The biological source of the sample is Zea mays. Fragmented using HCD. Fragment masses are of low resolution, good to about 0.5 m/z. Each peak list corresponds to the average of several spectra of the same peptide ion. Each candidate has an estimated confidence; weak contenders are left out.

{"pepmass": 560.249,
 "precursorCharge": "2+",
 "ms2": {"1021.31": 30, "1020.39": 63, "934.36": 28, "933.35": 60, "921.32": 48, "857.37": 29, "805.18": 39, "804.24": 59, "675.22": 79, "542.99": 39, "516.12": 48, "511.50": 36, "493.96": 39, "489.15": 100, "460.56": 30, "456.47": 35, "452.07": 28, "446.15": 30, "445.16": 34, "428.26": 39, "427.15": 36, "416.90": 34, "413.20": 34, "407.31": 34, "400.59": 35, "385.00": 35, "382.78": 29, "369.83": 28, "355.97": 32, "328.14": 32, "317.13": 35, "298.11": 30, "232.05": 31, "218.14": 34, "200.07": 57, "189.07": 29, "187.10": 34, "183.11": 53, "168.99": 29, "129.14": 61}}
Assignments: 489.15 [y5+] | 675.22 [y7+] | 1020.39 [y10+] | 933.35 [y9+] | 804.24 [y8+] | 805.18 [y8+ isotope] | 427.15 [b4-H2O+] | 445.16 [b4+] | 187.10 [b2+] | 232.05 [y2+] | 1021.31 [y10+ isotope] | 298.11 [b3-H2O+] | 168.99 [b2-H2O+] | 934.36 [y9+ isotope]
Top hit: VSEEGEGAEGR (confidence 0.99)
Modifications: none | Chemical formula: C43H70N14O21 | Explained intensity: 40% | Bonds covered: 6 of 10 | Order taken from the database: G5-E6, G7-E9, G10-R11